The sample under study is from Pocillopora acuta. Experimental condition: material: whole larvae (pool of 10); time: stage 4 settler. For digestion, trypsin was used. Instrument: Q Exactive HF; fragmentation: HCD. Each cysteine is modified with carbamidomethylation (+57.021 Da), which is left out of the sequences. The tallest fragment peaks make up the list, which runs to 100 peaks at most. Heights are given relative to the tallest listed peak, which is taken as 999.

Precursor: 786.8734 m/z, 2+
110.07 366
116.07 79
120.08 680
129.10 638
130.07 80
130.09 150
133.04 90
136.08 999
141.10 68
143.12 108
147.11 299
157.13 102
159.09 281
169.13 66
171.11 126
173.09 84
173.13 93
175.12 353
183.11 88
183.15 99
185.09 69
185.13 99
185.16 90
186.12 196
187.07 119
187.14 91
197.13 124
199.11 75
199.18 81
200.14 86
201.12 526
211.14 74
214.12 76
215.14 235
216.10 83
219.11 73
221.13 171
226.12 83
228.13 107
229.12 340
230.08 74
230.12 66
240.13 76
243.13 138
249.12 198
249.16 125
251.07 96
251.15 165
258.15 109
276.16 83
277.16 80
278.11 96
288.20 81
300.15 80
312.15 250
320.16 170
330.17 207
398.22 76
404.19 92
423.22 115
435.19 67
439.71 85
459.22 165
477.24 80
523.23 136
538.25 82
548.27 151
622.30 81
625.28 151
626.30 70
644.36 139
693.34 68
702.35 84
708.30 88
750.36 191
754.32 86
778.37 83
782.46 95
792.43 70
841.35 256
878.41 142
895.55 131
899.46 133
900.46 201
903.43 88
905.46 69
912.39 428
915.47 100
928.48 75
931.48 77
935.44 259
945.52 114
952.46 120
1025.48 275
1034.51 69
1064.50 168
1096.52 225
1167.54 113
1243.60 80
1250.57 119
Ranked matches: {"DITFAIASESDFEK": "confident, 99%"}
Calculated mass: 1571.7355 Da; Precursor error: -2.1 ppm; Backbone bonds with an ion: 12 of 13; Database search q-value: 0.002; Source protein: Protein disulfide-isomerase (pdam_00008148, A0A3M6TC53); Measured neutral mass: 1571.732 Da; Peptide ends: one end was not made by the enzyme; Order not fixed by the main ion series: D1-I2
Ions assigned:
- Imm-F, 120.08
- y1-H2O+, 129.10
- y1-NH3+, 130.09
- y1+, 147.11
- a2+, 201.12
- b2+, 229.12
- y2-H2O+, 258.15
- y2+, 276.16
- b3-H2O+, 312.15
- internal TFA, 320.16
- b3+, 330.17
- y3+, 423.22
- b4-H2O+, 459.22
- b4+, 477.24
- y4+, 538.25
- b5+, 548.27
- y11++, 622.30
- y5+, 625.28
- y6+, 754.32
- precursor-NH3++, 778.37
- y7+, 841.35
- y8+, 912.39
- y9+, 1025.48
- y10+, 1096.52
- y11+, 1243.60